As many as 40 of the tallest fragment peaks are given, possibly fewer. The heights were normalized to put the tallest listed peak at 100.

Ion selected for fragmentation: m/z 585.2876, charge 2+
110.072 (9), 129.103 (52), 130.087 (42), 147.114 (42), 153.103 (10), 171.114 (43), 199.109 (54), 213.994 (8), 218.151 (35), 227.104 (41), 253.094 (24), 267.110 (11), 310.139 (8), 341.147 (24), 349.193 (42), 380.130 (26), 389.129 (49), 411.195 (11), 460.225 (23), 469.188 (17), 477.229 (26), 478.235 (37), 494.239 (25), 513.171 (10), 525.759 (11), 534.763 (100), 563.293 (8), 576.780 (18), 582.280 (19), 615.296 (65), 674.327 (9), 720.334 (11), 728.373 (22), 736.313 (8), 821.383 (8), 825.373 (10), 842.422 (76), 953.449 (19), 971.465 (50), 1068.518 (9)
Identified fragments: 534.763 y9++, 842.422 y7, 615.296 y5, 199.109 b2, 129.103 y1-H2O, 971.465 y8, 171.114 a2, 349.193 y3, 130.087 y1-NH3, 147.114 y1, 227.104 int PE, 478.235 y4, 218.151 y2, 477.229 y8-H2O++, 494.239 int ENLH, 341.147 int PEN, 460.225 y4-H2O, 728.373 y6, 953.449 y8-H2O, 576.780 parent-NH3++, 469.188 int HEMA, 720.334 int PENLHE, 267.110 int HE, 411.195 b7++, 525.759 y9-H2O++, 1068.518 y9, 110.072 Imm-H, 674.327 b6-H2O, 821.383 b7, 310.139 b3-H2O
Likeliest peptide: TPENLHEMAK (prob. 0.99)
Theoretical neutral mass: 1168.5547 Da
Error: +5.1 ppm
Intensity explained: 84%
Bonds covered: 9 of 9
Protein: Endoribonuclease LACTB2 (LACTB2, Q53H82)
Residues: 249-258
Residues whose order the peaks leave open: none

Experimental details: In terms of species, the sample is from Homo sapiens. Note that fragmentation was by HCD.